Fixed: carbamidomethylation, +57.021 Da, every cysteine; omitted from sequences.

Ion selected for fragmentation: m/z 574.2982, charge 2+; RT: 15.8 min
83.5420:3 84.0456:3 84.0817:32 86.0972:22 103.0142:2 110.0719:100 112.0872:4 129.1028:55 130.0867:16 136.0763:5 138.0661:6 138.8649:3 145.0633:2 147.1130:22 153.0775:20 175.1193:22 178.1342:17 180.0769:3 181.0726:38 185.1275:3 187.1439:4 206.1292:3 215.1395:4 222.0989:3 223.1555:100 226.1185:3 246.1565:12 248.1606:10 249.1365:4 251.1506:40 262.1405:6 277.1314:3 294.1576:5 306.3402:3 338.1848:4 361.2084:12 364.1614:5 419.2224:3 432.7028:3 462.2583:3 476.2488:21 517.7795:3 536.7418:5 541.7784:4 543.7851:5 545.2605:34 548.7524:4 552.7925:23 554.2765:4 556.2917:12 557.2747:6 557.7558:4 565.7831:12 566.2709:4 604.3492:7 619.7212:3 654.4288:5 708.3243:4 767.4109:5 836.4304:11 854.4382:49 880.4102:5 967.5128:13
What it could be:
#1 [Carbamyl]-HISYKGGNTK, probability 99%
Modifications: carbamylation on the N-terminus
Molecular formula: C49H78N16O16
Calculated monoisotopic mass: 1146.5782 Da
Matched intensity: 52%
Bonds covered: 8 of 9
Source protein: Collagen alpha-1(XIV) chain (COL14A1, Q05707)
Residues: 1102-1111
Species: Homo sapiens
Measured neutral mass: 1146.582 Da
Order not fixed by the main ion series: G7-N8
Fragment assignments: 84.0817 immonium K-NH3 | 86.0972 immonium L/I | 110.0719 immonium H | 129.1028 y1-H2O | 130.0867 y1-NH3 | 136.0763 immonium Y | 147.1130 y1 | 153.0775 a1 | 181.0726 b1 | 248.1606 y2 | 294.1576 b2 | 419.2224 y4 | 476.2488 y5 | 565.7831 precursor-NH3++ | 604.3492 y6 | 767.4109 y7 | 836.4304 y8-H2O | 854.4382 y8 | 967.5128 y9

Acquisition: The origin of the sample is Homo sapiens. Experimental condition: material: lung tissue; clinical group: lung squamous cell carcinoma tumor; method: label-free LC-MS/MS, Q Exactive, basic reversed-phase fractionation; fraction: bRPLC fraction 03. Protein digestion was performed with trypsin. Fragmentation type: HCD.